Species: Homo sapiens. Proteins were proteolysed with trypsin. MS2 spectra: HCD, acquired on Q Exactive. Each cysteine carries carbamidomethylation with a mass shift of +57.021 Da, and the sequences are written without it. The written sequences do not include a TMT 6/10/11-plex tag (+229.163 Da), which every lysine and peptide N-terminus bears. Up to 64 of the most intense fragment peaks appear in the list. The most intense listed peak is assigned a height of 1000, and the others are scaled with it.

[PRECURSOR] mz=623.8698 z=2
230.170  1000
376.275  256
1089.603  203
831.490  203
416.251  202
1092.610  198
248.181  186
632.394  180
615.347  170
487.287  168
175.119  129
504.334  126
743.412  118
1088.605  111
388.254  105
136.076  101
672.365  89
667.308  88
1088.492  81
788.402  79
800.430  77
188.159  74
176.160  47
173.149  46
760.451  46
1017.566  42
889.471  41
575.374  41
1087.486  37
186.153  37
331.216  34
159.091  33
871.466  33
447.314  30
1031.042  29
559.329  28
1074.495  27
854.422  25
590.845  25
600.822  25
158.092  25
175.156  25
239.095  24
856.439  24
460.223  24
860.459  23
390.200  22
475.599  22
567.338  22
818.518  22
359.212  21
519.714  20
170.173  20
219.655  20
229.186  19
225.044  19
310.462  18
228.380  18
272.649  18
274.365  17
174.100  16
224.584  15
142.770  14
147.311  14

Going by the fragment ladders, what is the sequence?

The precursor at m/z 623.8698, charge 2+, has a neutral mass of 1245.725 Da.

y ladder, read from the C-terminal end, beginning with water plus a proton (19.018):
y1 376.275: +357.257 = K(+229.16)
y2 447.314: +71.039 = A
y3 504.334: +57.020 = G
y4 575.374: +71.040 = A
y5 632.394: +57.020 = G
y6 760.451: +128.057 = Q
y7 831.490: +71.039 = A
Final y -> MH+: 415.24 = W with the terminal +229.16

Reading from the N-terminal end, the b series starts at a proton (1.007):
b1 416.251: +415.244 = W with the terminal +229.16
b2 487.287: +71.036 = A
b3 615.347: +128.060 = Q
b4 672.365: +57.018 = G
b5 743.412: +71.047 = A
b6 800.430: +57.018 = G
b7 871.466: +71.036 = A
From the final b ion to the full peptide (MH+, water subtracted): 357.26 = K(+229.16)

matched_peptide = WAQGAGAK; calculated_mass = 1245.724 Da.

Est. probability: 99%
Peaks accounted for: 159.091 immonium W; 230.170 whole tag; 376.275 y1; 388.254 a1; 416.251 b1; 447.314 y2; 487.287 b2; 504.334 y3; 575.374 y4; 615.347 b3; 632.394 y5; 672.365 b4; 743.412 b5; 760.451 y6; 800.430 b6; 831.490 y7; 871.466 b7